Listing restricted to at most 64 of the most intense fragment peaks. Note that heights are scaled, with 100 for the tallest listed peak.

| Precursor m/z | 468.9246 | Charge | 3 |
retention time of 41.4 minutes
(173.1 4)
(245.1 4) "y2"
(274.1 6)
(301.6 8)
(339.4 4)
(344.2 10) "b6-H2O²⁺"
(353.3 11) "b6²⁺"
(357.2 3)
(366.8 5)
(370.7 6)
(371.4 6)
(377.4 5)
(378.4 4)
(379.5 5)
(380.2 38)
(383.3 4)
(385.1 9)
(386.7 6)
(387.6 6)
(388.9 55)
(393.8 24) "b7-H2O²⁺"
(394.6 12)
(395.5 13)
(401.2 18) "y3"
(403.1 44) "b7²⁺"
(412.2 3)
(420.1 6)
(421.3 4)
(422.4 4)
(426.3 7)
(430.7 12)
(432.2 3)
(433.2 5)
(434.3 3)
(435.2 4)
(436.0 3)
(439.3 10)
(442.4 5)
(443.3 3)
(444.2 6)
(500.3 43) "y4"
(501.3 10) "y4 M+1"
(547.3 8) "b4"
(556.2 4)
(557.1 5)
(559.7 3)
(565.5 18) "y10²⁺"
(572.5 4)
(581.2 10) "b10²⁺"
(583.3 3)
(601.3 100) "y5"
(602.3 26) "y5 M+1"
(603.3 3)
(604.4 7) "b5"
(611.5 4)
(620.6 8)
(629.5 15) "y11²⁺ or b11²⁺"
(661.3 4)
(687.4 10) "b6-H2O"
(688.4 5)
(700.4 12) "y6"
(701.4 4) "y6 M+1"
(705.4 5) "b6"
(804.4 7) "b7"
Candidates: {"FKRDGTVTVRPE": 0.99}
Molecular formula: C61H101N19O19
Calculated mass: 1403.7521 Da
Precursor error: -0.1 ppm
Matched intensity: 55%
Bond coverage: 8 of 11
Protein match: Threonine synthase (thrc, Q42598)
Organism: Schizosaccharomyces pombe
Observed mass: 1403.752 Da
Residues whose order the peaks leave open: F1-K2, R3-D4, P11-E12

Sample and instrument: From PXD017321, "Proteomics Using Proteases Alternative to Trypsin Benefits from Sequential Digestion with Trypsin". Material from Schizosaccharomyces pombe OY26 was analysed. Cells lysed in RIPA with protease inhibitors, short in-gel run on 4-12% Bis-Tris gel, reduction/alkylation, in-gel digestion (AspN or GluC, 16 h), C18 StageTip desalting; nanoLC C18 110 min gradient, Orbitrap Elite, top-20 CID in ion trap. Recorded for this sample: strain: oy26; material: whole cell lysate; extract: in-gel digest with GluC. Proteolysis was carried out with Glu-C. Instrument: LTQ Orbitrap Elite, CID. The fragment scans are low resolution (about ±0.5 m/z).